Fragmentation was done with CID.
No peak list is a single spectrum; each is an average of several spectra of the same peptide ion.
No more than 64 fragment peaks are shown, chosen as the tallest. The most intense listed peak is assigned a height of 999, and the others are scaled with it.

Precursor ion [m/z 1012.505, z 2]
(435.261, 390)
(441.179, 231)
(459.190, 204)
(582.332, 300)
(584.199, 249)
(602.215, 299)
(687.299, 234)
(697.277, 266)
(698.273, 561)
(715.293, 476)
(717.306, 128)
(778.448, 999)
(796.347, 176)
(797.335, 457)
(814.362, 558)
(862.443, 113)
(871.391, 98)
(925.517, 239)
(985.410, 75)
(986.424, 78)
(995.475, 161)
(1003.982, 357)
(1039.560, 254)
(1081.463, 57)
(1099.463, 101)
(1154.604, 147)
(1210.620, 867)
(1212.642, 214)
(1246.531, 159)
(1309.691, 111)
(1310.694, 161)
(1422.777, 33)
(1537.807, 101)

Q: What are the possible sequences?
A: EGNWDLVGNNFPVFFIR
Confidence in the match: high

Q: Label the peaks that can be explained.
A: [(435.261, "y3"), (582.332, "y4"), (584.199, "b5-H2O"), (602.215, "b5"), (687.299, "a6"), (697.277, "b6-H2O"), (698.273, "b6-NH3"), (715.293, "b6"), (778.448, "y6"), (796.347, "b7-H2O"), (797.335, "b7-NH3"), (814.362, "b7"), (862.443, "y14++"), (871.391, "b8"), (925.517, "y7"), (985.410, "b9"), (986.424, "b9 13C"), (1003.982, "precursor-NH3++"), (1039.560, "y8"), (1081.463, "b10-H2O"), (1099.463, "b10"), (1210.620, "y10"), (1246.531, "b11"), (1309.691, "y11"), (1310.694, "y11 13C"), (1422.777, "y12"), (1537.807, "y13")]

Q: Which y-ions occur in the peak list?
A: y3, y4, y6, y7, y8, y10, y11, y12, y13 and y14.

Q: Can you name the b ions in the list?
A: b5, b6, b7, b8, b9, b10 and b11.

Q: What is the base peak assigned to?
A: What appears at m/z 778.448 is y6, namely the last 6 residues (PVFFIR), charge 1+.